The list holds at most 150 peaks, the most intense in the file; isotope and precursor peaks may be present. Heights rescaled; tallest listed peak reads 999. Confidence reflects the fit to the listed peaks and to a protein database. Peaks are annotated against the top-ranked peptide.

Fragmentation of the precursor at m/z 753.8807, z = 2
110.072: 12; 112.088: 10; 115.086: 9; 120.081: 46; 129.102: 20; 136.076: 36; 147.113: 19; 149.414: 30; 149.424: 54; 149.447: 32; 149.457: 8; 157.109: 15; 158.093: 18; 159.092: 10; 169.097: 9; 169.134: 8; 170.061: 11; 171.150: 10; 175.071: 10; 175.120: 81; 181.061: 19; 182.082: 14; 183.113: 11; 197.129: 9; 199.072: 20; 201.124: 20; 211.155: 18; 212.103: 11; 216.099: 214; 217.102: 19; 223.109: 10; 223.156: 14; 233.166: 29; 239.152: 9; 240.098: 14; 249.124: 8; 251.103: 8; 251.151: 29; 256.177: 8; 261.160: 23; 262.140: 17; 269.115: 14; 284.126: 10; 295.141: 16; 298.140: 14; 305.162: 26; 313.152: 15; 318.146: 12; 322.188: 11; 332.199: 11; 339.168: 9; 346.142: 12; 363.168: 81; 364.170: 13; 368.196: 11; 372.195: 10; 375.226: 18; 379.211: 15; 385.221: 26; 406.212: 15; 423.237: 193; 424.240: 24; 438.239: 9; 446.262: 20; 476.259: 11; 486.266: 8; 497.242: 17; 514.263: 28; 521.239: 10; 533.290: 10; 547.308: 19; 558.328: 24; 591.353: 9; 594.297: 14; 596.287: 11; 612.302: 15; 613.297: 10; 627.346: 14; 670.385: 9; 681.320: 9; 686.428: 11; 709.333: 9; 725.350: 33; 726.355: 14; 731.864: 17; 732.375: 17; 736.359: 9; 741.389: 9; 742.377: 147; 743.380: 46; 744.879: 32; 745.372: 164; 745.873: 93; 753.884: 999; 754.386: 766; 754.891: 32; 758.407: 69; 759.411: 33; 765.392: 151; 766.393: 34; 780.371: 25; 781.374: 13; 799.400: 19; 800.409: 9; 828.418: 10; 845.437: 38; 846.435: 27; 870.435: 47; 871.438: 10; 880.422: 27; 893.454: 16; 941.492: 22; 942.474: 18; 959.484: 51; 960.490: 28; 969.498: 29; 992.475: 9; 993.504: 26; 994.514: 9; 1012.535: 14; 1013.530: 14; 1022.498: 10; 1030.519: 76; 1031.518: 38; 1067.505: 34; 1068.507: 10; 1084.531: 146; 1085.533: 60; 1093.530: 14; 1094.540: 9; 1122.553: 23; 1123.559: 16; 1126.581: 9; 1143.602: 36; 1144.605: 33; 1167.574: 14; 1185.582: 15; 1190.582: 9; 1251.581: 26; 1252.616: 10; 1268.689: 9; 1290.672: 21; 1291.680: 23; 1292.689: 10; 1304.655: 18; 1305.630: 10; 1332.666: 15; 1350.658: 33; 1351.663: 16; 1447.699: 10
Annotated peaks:
- y1, 175.120
- y2, 322.188
- y3, 423.237
- y7, 765.392
- y8, 880.422
- y9, 993.504
- y10, 1122.553
- y11, 1251.581
- y12, 1350.658
- b2, 256.177
- b3, 385.221
- b4, 514.263
- b5, 627.346
- b6, 742.377
- b7, 799.400
- b8, 870.435
- b9, 969.498
- b10, 1084.531
- b11, 1185.582
- y1-H2O, 157.109
- y1-NH3, 158.093
- y2-NH3, 305.162
- y3-NH3, 406.212
- y4-NH3, 521.239
- b2-NH3, 239.152
- b3-NH3, 368.196
- b4-NH3, 497.242
- b6-NH3, 725.350
- b10-NH3, 1067.505
- b11-H2O, 1167.574
- a4, 486.266
- precursor-H2O^2, 744.879
- precursor-NH3^2, 745.372
- precursor^2, 753.884
- TF internal, 249.124
- imm(R-NH3), 112.088
- imm(F), 120.081
- y3+i, 424.240
- b6-NH3+i, 726.355
- b6+i, 743.380
- precursor-NH3^2+i, 745.873
- precursor^2+i, 754.386
- precursor^2+2i, 754.891
- y7+i, 766.393
- b7+i, 800.409
- b8+i, 871.438
- y9+i, 994.514
- b10-NH3+i, 1068.507
- b10+i, 1085.533
- y10+i, 1123.559
- y12+i, 1351.663
Best hit: RVEEIDGAVDTFR [99%]
Chemical formula: C64H103N19O23; Theoretical neutral mass: 1505.7474 Da; Error: -0.4 ppm; Intensity explained: 65%; Cleavages seen: 12 of 12; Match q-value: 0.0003; Protein match: Karst, isoform E (kst, A8JNJ6); Location: 1080-1092; Organism: Drosophila melanogaster; Stretches of unproven order: none
Likely also present: SQFLANSPNTALDK [z=2] - y1 147.113, b2 216.099, y2 262.140, b3 363.168, y3 375.226, y4 446.262, y5 547.308, y7 758.407, y8 845.437, y9 959.484, y10 1030.519, y11 1143.602, y12 1290.672

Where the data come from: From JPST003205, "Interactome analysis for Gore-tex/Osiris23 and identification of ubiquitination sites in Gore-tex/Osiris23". Biological source: Drosophila melanogaster. S2 cells transfected with HA- or Flag-tagged Gox; RIPA lysis; immunoprecipitation with antibody magnetic beads; digestion; nanoLC C18 with LTQ-Orbitrap Velos Pro (CID, experiment 1) or Orbitrap Eclipse with Aurora column (HCD, experiments 2-3), data-dependent. Experimental condition: strain: Schneider 2 (S2) cells; material: cultured cells; medium: Sf-900II serum-free medium. Proteolysis was carried out with trypsin.